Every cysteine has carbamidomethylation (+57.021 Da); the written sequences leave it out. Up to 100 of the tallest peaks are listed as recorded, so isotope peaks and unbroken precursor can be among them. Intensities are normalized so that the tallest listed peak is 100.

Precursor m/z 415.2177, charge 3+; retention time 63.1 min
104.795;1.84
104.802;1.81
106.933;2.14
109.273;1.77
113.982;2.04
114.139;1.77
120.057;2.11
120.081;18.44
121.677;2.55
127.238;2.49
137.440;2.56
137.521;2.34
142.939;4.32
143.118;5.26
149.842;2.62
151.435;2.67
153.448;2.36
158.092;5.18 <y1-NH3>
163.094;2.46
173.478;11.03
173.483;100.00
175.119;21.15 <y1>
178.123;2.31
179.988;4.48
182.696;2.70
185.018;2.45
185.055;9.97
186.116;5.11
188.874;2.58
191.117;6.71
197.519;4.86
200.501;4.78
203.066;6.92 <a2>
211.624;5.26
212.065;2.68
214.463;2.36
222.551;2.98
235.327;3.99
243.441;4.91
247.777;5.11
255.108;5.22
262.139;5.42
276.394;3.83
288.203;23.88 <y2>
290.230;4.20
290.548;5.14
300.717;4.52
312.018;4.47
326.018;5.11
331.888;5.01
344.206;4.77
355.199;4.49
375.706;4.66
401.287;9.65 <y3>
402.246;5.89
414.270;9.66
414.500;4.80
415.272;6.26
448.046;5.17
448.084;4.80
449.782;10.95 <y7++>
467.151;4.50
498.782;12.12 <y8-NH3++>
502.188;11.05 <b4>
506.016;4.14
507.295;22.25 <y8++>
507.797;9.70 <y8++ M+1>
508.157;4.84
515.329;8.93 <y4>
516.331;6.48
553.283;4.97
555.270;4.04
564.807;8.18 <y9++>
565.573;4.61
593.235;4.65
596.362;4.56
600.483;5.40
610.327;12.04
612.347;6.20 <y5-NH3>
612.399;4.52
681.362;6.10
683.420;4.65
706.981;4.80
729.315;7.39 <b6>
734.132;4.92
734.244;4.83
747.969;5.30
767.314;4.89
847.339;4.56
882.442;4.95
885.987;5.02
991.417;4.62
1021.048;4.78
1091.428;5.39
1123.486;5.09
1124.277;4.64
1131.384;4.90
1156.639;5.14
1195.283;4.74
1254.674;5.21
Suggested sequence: DDDRINNLLR, almost certain, 99%
Formula: C50H86N18O19
Calculated monoisotopic mass: 1242.6317 Da
Bonds covered: 8 of 9
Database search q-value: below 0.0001
Organism: Chlamydomonas reinhardtii
Neutral mass: 1242.631 Da

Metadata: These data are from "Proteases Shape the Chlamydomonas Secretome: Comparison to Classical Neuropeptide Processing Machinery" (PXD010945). Taxon: Chlamydomonas reinhardtii. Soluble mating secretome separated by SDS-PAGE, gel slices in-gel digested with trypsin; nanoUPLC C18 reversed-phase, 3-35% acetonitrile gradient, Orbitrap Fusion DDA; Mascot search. Experimental condition: material: soluble secretome of mating gametes; extract: SDS-PAGE gel slice, tryptic digest. Digest: trypsin. Precursors were fragmented using HCD; instrument: Orbitrap Fusion.